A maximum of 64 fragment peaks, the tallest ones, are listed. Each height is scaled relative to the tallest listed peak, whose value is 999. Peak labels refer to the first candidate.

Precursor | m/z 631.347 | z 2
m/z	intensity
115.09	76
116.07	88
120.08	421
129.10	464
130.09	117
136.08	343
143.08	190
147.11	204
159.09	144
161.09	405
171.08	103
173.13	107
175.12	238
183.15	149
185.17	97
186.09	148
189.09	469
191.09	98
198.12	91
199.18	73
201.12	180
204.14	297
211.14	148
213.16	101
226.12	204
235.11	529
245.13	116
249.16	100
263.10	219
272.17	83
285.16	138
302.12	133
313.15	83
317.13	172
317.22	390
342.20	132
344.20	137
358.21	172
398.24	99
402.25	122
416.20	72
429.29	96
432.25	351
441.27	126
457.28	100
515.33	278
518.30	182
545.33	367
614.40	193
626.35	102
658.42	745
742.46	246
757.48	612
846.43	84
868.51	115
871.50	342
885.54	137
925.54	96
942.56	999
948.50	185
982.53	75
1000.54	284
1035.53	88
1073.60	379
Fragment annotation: -
Leading candidate: unassigned
Neutral mass: 1260.679 Da

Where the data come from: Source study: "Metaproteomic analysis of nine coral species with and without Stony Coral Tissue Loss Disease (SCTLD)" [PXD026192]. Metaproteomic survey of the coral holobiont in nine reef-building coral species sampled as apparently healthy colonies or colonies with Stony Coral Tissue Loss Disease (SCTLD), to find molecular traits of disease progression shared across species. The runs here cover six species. Recorded for this sample: organism: Pseudodiploria strigosa; material: coral nubbin (tissue with skeleton). For digestion, trypsin was used. The experiment used Orbitrap Fusion Lumos as its mass spectrometer.